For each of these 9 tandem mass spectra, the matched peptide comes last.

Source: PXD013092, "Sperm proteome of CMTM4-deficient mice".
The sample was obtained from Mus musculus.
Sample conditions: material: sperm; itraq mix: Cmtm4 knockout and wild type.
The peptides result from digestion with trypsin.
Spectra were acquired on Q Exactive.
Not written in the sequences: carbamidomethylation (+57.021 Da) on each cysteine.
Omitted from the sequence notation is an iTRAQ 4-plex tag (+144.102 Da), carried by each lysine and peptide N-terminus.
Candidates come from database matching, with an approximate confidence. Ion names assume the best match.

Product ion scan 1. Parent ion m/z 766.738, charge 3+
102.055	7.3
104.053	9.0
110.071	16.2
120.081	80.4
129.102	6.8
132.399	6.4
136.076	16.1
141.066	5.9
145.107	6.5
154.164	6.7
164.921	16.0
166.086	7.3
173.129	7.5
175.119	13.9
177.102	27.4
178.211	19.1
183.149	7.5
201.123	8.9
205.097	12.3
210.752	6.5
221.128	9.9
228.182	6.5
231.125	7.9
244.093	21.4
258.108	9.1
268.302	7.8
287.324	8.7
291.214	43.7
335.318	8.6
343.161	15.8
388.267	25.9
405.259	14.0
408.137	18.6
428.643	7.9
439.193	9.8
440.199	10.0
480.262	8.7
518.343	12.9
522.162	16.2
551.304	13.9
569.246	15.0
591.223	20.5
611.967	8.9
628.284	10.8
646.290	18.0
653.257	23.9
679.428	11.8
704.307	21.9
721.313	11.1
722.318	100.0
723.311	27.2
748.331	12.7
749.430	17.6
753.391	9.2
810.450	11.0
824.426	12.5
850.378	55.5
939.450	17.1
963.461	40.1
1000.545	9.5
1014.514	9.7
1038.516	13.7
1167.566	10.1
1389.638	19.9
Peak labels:
- F immonium, 120.081
- y1, 291.214
- int. NDI, 343.161
- y2, 405.259
- y3, 518.343
- b5-H2O, 628.284
- b5, 646.290
- b7, 850.378
- b8, 963.461
Peptide matches: {"ANNSDFGLVAAVFTNDINK": "strong"}
Chemical formula: C96[13C]6H160N26[15N]2O32; Share of listed intensity explained: 27%; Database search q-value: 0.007; Precursor neutral mass: 2297.192 Da

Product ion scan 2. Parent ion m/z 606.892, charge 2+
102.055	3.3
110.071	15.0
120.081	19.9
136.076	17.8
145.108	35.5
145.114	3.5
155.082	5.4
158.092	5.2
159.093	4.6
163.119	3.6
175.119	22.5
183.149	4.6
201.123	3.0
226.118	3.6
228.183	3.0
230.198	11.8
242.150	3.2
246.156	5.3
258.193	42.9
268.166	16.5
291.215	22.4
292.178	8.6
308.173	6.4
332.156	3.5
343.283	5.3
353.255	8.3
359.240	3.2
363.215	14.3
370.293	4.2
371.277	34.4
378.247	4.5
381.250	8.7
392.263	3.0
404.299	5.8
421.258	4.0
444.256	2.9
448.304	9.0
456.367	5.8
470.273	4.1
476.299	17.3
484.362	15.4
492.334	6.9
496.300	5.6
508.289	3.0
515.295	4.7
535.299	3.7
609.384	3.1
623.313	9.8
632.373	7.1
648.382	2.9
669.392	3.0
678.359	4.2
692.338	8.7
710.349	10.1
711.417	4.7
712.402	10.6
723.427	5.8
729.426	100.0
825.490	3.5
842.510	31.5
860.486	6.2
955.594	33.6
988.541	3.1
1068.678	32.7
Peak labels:
- whole tag, 145.108
- int. PG, 155.082
- y1-NH3, 158.092
- y1, 175.119
- int. IS, 201.123
- a1, 230.198
- b1, 258.193
- int. LPG, 268.166
- y6-NH3++, 308.173
- y3-NH3, 332.156
- a2, 343.283
- b2, 371.277
- int. ILPG, 381.250
- y4-H2O, 444.256
- a3, 456.367
- b3, 484.362
- y6, 632.373
- y7-H2O, 711.417
- y7-NH3, 712.402
- y7, 729.426
- y8-NH3, 825.490
- y8, 842.510
- y9, 955.594
Peptide matches: {"LILPGLISSR": "very strong"}
Chemical formula: C53[13C]3H101N14[15N]O14; Share of listed intensity explained: 57%; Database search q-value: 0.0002; Precursor neutral mass: 1211.769 Da

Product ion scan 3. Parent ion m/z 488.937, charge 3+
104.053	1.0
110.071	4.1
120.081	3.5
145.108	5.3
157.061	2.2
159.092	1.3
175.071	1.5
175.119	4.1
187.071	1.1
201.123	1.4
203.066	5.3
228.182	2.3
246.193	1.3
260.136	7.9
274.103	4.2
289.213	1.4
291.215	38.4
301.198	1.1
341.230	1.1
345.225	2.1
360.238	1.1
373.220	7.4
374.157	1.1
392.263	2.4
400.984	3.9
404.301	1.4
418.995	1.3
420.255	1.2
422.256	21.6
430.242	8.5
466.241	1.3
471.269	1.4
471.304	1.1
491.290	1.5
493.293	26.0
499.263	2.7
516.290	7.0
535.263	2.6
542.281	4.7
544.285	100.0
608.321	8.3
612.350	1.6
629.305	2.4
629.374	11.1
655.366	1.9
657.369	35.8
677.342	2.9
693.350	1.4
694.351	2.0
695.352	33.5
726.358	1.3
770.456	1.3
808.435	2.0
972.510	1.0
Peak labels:
- M immonium, 104.053
- whole tag, 145.108
- int. SD-CO, 175.071
- int. DA, 187.071
- int. IS, 201.123
- int. SD, 203.066
- b1, 260.136
- int. SDA, 274.103
- y1, 291.215
- a2, 345.225
- b2, 373.220
- y2, 422.256
- b3, 430.242
- y3, 493.293
- a4, 516.290
- b4, 544.285
- y4, 608.321
- a5, 629.374
- b5, 657.369
- y5-H2O, 677.342
- y5, 695.352
- b6, 770.456
- y6, 808.435
- b8, 972.510
Peptide matches: {"DIGNIISDAMK": "very strong"}
Chemical formula: C57[13C]6H109N15[15N]2O20S; Share of listed intensity explained: 85%; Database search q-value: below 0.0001; Precursor neutral mass: 1463.789 Da

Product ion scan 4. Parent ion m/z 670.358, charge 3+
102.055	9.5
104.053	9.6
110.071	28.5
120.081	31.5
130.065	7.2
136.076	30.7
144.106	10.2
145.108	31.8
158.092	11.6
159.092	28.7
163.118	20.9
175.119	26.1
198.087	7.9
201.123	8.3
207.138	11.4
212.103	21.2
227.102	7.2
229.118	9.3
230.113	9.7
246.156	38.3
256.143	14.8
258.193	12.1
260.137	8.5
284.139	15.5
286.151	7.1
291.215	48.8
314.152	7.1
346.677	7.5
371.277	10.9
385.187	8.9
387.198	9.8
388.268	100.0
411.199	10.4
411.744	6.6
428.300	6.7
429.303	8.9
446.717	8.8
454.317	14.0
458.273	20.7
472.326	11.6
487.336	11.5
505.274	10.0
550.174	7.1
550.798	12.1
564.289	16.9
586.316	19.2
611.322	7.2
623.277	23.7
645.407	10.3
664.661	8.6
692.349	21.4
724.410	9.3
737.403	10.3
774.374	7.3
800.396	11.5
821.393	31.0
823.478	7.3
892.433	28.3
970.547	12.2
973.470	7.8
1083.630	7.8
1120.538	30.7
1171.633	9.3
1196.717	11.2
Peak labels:
- E immonium, 102.055
- M immonium, 104.053
- Y immonium, 136.076
- whole tag, 145.108
- y1, 291.215
- y2, 388.268
- y3, 487.336
- b3, 564.289
- y5, 645.407
- b4, 692.349
- b5, 821.393
- b6, 892.433
- b8, 1120.538
Peptide matches: {"QQYQEALDMLSAVPK": "very strong"}
Chemical formula: C83[13C]6H145N21[15N]2O27S; Share of listed intensity explained: 37%; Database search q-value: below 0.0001; Precursor neutral mass: 2008.052 Da

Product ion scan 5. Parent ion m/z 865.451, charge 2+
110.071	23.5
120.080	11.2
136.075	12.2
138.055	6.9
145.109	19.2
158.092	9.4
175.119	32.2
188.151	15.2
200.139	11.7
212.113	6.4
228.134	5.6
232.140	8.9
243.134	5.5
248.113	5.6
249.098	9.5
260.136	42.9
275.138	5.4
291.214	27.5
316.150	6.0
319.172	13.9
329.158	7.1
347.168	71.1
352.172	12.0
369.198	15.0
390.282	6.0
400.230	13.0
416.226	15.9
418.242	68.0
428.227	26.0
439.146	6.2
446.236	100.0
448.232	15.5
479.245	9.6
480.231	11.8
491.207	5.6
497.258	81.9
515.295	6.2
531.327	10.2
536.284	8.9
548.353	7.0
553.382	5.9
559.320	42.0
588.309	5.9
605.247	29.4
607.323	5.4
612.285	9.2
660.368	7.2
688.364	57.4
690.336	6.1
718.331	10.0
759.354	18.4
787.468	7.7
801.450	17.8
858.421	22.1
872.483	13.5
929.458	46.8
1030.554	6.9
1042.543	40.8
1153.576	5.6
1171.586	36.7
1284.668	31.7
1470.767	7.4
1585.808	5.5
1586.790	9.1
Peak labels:
- H immonium, 110.071
- F immonium, 120.080
- whole tag, 145.109
- y1-NH3, 158.092
- y1, 175.119
- y2, 232.140
- int. LE, 243.134
- b1, 260.136
- a2, 319.172
- b2-H2O, 329.158
- b2, 347.168
- y3-NH3, 352.172
- y3, 369.198
- a3, 418.242
- b3-H2O, 428.227
- b3, 446.236
- y4-H2O, 479.245
- y4-NH3, 480.231
- y4, 497.258
- a4, 531.327
- b4, 559.320
- y5, 612.285
- a5, 660.368
- b5, 688.364
- y6, 759.354
- b6, 801.450
- y7, 858.421
- b7, 872.483
- y8, 929.458
- y9, 1042.543
- y10-H2O, 1153.576
- y10, 1171.586
- y11, 1284.668
- y13, 1470.767
Peptide matches: {"DSVLELAVFDQHGR": "very strong"}
Chemical formula: C73[13C]3H120N21[15N]O24; Share of listed intensity explained: 76%; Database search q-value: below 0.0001; Precursor neutral mass: 1728.887 Da

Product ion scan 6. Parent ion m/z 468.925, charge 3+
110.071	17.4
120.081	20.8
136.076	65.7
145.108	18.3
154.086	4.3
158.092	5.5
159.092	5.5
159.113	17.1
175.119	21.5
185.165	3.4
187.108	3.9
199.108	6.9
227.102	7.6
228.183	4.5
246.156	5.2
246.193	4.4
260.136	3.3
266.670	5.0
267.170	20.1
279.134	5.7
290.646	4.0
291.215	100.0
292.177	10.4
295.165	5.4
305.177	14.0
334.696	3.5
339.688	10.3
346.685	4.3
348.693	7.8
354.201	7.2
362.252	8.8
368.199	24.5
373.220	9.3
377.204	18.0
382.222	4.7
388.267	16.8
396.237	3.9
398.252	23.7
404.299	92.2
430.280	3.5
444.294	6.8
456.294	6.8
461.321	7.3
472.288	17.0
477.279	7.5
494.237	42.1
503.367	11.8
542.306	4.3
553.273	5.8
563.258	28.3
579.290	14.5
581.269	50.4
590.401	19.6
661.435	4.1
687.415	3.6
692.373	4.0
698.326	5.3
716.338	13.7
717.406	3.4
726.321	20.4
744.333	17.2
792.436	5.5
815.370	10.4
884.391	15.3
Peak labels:
- F immonium, 120.081
- Y immonium, 136.076
- whole tag, 145.108
- int. SV-CO, 159.113
- int. SV, 187.108
- y1, 291.215
- b1, 292.177
- y2, 404.299
- b3, 494.237
- y3, 503.367
- a4, 553.273
- b4-H2O, 563.258
- b4, 581.269
- y4, 590.401
- y5, 661.435
- a5, 716.338
- b5-H2O, 726.321
- b5, 744.333
- b6, 815.370
- b7-H2O, 884.391
Peptide matches: {"FSDSYASVIK": "very strong"}
Chemical formula: C59[13C]6H101N13[15N]2O19; Share of listed intensity explained: 60%; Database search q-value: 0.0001; Precursor neutral mass: 1403.753 Da

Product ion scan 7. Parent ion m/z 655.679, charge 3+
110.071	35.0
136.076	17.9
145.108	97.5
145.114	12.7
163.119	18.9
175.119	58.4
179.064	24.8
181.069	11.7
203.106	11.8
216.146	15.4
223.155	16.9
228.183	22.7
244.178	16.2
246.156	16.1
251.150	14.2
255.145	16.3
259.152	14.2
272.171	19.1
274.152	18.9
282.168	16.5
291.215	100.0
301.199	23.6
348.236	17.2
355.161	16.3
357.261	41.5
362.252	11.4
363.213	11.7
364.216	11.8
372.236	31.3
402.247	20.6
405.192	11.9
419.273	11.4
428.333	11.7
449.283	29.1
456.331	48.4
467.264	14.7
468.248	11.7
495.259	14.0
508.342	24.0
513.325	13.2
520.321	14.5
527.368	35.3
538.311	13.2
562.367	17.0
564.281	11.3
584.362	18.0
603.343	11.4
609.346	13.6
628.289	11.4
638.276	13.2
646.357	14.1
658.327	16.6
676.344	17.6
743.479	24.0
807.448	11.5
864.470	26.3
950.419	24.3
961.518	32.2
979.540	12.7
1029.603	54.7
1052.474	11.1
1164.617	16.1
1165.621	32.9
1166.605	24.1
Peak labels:
- H immonium, 110.071
- whole tag, 145.108
- y1, 175.119
- y2-NH3, 255.145
- y2, 272.171
- y5, 609.346
- b5-H2O, 658.327
- b5, 676.344
- y7, 807.448
- y8, 864.470
- y9, 961.518
Peptide matches: {"SQTQSLNTPGPTLSHPR": "strong"}
Chemical formula: C80[13C]3H137N26[15N]O28; Share of listed intensity explained: 24%; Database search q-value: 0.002; Precursor neutral mass: 1964.015 Da

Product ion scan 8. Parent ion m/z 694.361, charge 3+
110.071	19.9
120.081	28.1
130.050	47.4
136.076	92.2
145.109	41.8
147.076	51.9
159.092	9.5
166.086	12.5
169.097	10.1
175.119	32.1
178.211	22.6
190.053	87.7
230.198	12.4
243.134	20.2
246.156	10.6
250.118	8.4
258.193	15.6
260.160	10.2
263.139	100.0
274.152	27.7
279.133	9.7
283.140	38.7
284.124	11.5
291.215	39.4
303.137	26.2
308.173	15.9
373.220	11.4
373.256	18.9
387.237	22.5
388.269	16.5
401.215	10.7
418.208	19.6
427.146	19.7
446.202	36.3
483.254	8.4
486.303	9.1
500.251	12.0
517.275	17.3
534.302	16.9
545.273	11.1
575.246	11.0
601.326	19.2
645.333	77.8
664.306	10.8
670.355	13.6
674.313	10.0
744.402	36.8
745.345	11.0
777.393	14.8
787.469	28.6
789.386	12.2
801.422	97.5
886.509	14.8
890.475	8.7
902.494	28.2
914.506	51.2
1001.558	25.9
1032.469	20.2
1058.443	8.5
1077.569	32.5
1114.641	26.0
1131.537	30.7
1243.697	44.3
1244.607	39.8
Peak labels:
- y1-NH3, 130.050
- Y immonium, 136.076
- whole tag, 145.109
- y1, 147.076
- a1, 230.198
- y2-NH3, 243.134
- b1, 258.193
- y2, 260.160
- int. PAN, 283.140
- b2, 373.220
- int. YPAN, 446.202
- b4, 517.275
- int. PANYV, 545.273
- b5, 645.333
- int. PANYVE, 674.313
- b6, 744.402
- b7, 801.422
- a8, 886.509
- b8, 914.506
- b9, 1077.569
Peptide matches: {"LDSGQVGLYPANYVEAIQ": "very strong"}
Chemical formula: C91[13C]3H145N22[15N]O30; Share of listed intensity explained: 43%; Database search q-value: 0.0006; Precursor neutral mass: 2080.061 Da

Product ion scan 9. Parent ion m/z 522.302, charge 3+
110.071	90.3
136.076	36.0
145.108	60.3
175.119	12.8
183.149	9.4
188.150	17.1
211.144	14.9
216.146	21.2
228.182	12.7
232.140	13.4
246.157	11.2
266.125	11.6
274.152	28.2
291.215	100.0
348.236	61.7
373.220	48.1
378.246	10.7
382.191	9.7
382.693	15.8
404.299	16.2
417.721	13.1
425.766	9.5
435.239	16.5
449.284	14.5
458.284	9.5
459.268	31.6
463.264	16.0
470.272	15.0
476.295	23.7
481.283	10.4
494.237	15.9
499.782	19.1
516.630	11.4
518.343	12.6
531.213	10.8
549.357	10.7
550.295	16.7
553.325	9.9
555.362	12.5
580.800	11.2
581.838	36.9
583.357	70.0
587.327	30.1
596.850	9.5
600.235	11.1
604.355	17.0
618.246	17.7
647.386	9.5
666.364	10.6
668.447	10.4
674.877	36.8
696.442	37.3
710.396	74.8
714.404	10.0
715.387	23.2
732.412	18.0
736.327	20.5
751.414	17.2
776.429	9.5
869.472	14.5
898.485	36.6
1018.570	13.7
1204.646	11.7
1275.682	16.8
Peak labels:
- H immonium, 110.071
- whole tag, 145.108
- int. PL-CO, 183.149
- int. PL, 211.144
- a1, 246.157
- int. HQ, 266.125
- b1, 274.152
- y1, 291.215
- y2, 348.236
- b2, 373.220
- y6++, 435.239
- y3-H2O, 458.284
- y3-NH3, 459.268
- b3, 470.272
- y3, 476.295
- b7++, 481.283
- precursor-NH3+++, 516.630
- a4, 555.362
- b4, 583.357
- y4-NH3, 587.327
- y9++, 596.850
- y4, 604.355
- a5, 668.447
- b5, 696.442
- y5-NH3, 715.387
- y5, 732.412
- y6, 869.472
Peptide matches: {"EVPLIHQQQGK": "strong"}
Chemical formula: C64[13C]6H117N19[15N]2O19; Share of listed intensity explained: 55%; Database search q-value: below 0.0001; Precursor neutral mass: 1563.884 Da